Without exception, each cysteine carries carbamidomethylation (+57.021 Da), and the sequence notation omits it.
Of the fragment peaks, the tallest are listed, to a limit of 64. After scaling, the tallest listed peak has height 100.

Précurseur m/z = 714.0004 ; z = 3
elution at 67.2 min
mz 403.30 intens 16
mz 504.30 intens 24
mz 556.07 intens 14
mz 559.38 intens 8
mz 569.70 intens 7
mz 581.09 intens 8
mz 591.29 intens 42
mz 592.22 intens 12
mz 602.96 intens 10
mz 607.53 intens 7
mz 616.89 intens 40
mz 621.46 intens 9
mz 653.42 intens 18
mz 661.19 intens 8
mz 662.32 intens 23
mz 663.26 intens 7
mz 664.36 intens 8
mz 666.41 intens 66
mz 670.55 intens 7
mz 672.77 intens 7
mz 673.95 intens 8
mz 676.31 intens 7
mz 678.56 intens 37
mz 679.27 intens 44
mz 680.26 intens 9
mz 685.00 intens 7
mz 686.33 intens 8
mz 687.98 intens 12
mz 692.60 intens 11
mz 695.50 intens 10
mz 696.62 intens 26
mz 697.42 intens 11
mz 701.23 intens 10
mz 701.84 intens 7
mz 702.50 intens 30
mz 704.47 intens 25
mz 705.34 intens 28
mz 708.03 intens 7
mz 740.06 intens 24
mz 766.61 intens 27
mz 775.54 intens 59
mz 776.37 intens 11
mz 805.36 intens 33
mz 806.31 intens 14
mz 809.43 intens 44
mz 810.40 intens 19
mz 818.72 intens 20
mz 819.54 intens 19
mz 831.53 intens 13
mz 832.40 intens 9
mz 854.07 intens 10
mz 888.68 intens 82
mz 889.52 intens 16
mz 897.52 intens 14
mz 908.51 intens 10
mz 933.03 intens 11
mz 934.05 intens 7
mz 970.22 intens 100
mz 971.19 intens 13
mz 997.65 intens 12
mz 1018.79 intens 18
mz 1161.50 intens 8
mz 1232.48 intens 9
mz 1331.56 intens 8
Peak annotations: 504.30: y4; 591.29: y5; 592.22: y5 isotope; 616.89: b12^2+; 661.19: b6; 662.32: y6; 663.26: y6 isotope; 666.41: b13^2+; 708.03: precursor-18^3+; 740.06: b14^2+; 775.54: b15^2+; 809.43: y7; 810.40: y7 isotope; 908.51: y8; 933.03: b18^2+; 997.65: b19^2+; 1161.50: b11; 1232.48: b12; 1331.56: b13
Top candidate: ANCIDSTQAAEAVFASEVEK, high
Mods: only the fixed ones
Monoisotopic mass: 2138.9790 Da
Mass error: +0.2 ppm
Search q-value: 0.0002
Precursor neutral mass: 2138.979 Da

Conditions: Proteins were cut into peptides with trypsin. Fragmentation by CID. Low-resolution MS/MS; allow 0.5 m/z on fragment masses.